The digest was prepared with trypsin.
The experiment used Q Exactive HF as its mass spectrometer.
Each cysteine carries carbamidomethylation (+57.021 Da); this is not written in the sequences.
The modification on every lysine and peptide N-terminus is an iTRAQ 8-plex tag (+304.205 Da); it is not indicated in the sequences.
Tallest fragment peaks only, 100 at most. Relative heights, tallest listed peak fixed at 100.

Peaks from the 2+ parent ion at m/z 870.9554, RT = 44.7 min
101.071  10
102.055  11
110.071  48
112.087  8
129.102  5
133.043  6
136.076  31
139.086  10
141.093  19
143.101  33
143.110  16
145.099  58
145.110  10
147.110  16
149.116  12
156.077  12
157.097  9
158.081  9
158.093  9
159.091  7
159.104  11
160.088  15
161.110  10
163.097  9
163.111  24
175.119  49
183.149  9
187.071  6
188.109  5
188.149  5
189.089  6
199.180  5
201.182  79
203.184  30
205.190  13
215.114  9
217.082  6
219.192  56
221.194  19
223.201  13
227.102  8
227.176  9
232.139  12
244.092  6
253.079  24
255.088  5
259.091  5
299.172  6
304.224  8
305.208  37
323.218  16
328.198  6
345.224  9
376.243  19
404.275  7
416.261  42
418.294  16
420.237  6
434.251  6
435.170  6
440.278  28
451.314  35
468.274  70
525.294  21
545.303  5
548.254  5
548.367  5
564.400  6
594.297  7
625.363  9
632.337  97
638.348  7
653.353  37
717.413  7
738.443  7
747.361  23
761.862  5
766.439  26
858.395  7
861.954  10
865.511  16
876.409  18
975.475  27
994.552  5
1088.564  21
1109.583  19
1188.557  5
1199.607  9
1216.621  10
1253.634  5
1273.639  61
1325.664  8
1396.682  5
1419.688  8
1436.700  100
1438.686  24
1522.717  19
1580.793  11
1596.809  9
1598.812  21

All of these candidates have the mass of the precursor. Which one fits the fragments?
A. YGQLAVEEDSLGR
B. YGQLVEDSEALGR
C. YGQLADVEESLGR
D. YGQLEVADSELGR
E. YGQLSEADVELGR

B
Matching the b and y ions to the spectrum gives 12 for A, 21 for B, 12 for C, 14 for D and 12 for E.

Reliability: 99%
Marked peaks: y1 175.12, y2 232.14, y3 345.22, y4 416.26, y5 545.30, y6 632.34, y7 747.36, y8 876.41, y9 975.48, y10 1088.56, y11 1216.62, y12 1273.64, b1 468.27, b2 525.29, b3 653.35, b4 766.44, b5 865.51, b6 994.55, b7 1109.58, b9 1325.66, b10 1396.68, y1-NH3 158.09, y2-NH3 215.11, y3-NH3 328.20, y8-H2O 858.40, y11-NH3 1199.61, a1 440.28, a3 625.36, a4 738.44, parent-H2O(2+) 861.95, internal-GQL 299.17, immonium Q 101.07, immonium E 102.06, immonium R-NH3 112.09, immonium Y 136.08